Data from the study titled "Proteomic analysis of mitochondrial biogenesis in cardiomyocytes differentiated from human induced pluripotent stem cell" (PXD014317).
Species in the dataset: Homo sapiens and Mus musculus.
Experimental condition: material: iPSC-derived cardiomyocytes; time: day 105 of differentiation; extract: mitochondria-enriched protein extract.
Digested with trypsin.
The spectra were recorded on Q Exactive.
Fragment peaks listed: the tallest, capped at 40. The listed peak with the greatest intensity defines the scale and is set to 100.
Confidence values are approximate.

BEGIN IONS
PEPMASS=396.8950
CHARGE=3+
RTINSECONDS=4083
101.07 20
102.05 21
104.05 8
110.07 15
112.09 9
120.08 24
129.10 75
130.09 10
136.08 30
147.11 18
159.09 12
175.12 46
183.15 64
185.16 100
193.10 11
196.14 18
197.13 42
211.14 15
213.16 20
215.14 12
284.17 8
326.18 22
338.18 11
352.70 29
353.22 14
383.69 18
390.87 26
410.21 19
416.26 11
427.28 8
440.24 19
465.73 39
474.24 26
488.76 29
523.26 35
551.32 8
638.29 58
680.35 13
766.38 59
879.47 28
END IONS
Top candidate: LVPLKDANYR (secure)
Mods: none | Molecular formula: C54H89N15O15 | Precursor mass error: -2.6 ppm | Share of listed intensity explained: 58% | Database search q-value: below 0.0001 | Protein match: Nebulin-related-anchoring protein (NRAP, Q86VF7) | Species: Homo sapiens | Neutral mass: 1187.663 Da
Fragment matches: 175.12 = y1, 338.18 = y2, 523.26 = y4, 638.29 = y5, 766.38 = y6, 383.69 = y6^2, 879.47 = y7, 440.24 = y7^2, 488.76 = y8^2, 326.18 = y8^3, 213.16 = b2, 185.16 = a2, 183.15 = int PL-CO, 197.13 = int VP, 211.14 = int PL, 112.09 = imm. R-NH3, 136.08 = imm. Y